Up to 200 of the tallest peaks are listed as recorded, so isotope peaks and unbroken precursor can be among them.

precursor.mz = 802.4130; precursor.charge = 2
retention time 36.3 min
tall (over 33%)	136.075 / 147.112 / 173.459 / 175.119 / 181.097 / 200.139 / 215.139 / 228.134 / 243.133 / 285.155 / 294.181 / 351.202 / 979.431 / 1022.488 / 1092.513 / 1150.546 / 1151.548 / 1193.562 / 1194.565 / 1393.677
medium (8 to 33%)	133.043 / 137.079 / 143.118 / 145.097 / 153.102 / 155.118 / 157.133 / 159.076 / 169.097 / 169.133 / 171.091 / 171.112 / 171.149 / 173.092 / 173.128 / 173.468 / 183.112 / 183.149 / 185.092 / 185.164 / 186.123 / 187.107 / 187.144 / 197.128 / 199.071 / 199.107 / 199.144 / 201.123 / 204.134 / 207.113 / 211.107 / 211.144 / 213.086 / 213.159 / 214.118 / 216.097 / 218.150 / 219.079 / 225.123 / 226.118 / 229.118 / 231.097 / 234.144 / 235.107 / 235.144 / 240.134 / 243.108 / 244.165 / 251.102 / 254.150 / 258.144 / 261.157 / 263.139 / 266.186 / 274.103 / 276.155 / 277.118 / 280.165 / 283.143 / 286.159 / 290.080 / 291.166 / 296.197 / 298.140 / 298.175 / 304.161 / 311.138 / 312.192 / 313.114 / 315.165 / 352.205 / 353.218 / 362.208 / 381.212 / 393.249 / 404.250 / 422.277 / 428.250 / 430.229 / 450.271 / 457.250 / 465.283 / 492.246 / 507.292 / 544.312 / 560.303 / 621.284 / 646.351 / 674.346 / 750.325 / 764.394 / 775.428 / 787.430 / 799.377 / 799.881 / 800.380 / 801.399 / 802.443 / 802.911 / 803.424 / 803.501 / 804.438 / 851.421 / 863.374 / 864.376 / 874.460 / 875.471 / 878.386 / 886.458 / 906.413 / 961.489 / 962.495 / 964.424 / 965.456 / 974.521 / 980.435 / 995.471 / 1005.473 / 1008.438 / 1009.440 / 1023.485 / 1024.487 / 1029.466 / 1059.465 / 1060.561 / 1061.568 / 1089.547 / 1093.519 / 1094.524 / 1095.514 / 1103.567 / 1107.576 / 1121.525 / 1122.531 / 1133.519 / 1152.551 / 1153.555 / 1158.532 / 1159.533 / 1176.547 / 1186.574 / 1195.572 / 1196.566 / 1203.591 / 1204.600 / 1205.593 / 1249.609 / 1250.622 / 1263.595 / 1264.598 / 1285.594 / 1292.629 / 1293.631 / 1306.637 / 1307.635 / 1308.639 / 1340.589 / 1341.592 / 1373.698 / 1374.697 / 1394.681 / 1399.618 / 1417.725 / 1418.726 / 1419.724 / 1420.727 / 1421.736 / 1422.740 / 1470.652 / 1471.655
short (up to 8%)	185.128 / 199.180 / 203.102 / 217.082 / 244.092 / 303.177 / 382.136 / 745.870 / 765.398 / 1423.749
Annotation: y1 (175.119), a2 (183.149), b2 (211.144), b3-18 (294.181), y2 (304.161), b3 (312.192), b4-18 (393.249), y5 (621.284), y13^2 (745.870), y6 (750.325), y7 (878.386), y8 (979.431), y8 iso1 (980.435), y9 (1092.513), y9 iso1 (1093.519), y9 iso2 (1094.524), y10 (1193.562), y10 iso1 (1194.565), y10 iso2 (1195.572), y10 iso3 (1196.566), y11 (1292.629), y11 iso1 (1293.631), y12 (1393.677), y12 iso1 (1394.681)
Candidate peptides: {"LPTVTLTQEESTER": 0.99}
Modified residues: none | Elemental formula: C67H114N18O27 | Calculated mass: 1602.8101 Da | Error: +0.9 ppm | Bond coverage: 11 of 13 | Residues the ladder does not order: E10-T12

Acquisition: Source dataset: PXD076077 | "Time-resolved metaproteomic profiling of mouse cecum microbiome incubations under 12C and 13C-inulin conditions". Cleavage enzyme: trypsin. These are HCD spectra acquired on Orbitrap Fusion.